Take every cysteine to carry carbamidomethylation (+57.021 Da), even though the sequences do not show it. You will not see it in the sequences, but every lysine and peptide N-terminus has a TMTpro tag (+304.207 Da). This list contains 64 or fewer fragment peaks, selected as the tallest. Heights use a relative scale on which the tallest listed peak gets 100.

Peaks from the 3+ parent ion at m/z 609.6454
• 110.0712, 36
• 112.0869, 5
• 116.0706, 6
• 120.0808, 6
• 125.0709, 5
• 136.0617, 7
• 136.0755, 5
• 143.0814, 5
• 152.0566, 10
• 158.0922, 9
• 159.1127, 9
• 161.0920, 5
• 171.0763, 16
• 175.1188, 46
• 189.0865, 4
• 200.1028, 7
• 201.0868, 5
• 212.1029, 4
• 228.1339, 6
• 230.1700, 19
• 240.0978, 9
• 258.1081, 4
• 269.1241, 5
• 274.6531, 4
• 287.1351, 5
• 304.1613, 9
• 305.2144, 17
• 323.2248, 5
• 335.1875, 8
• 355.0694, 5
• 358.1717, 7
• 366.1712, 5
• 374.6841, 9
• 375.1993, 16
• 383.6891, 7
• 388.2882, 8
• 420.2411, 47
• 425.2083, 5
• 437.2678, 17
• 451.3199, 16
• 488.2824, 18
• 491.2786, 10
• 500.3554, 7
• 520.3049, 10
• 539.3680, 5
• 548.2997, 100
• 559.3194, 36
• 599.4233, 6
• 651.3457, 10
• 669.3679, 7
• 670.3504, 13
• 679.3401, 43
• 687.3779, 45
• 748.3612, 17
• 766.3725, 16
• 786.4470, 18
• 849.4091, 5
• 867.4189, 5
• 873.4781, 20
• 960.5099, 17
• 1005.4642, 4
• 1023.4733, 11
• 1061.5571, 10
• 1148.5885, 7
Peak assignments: 175.1188 is y(1); 304.1613 is y(2); 375.1993 is y(3); 488.2824 is y(4); 559.3194 is y(5); 687.3779 is y(6); 786.4470 is y(7); 873.4781 is y(8); 960.5099 is y(9); 1061.5571 is y(10); 1148.5885 is y(11); 420.2411 is b(1); 548.2997 is b(2); 679.3401 is b(3); 766.3725 is b(4); 867.4189 is b(5); 158.0922 is y(1)-NH3; 287.1351 is y(2)-NH3; 358.1717 is y(3)-NH3; 669.3679 is y(6)-H2O; 670.3504 is y(6)-NH3; 335.1875 is y(6)-H2O++; 748.3612 is b(4)-H2O; 849.4091 is b(5)-H2O; 1023.4733 is b(7)-H2O; 520.3049 is a(2); 651.3457 is a(3); 161.0920 is ST-CO internal; 171.0763 is ST-H2O internal; 189.0865 is ST internal; 200.1028 is QA internal; 201.0868 is AE internal; 228.1339 is VQ internal; 112.0869 is R-NH3 immonium; 305.2144 is intact tag
Interpretation: DQMSTSSVQALAER
Match probability: 99%
Not ruled out: none in contention
Modified residues: only the fixed ones
Formula: C68[13C]7H128N20[15N]2O28S
Monoisotopic mass: 1825.9165 Da
Share of listed intensity explained: 72%
From protein: Syntaxin-6 (STX6, O43752)
Location: 104-117
Organism: Homo sapiens

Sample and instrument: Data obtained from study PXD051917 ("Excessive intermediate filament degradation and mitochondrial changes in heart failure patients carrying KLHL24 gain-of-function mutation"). Material from Homo sapiens was analysed. Proteolytic enzyme: trypsin. Instrument and fragmentation method: Orbitrap Exploris 480, HCD.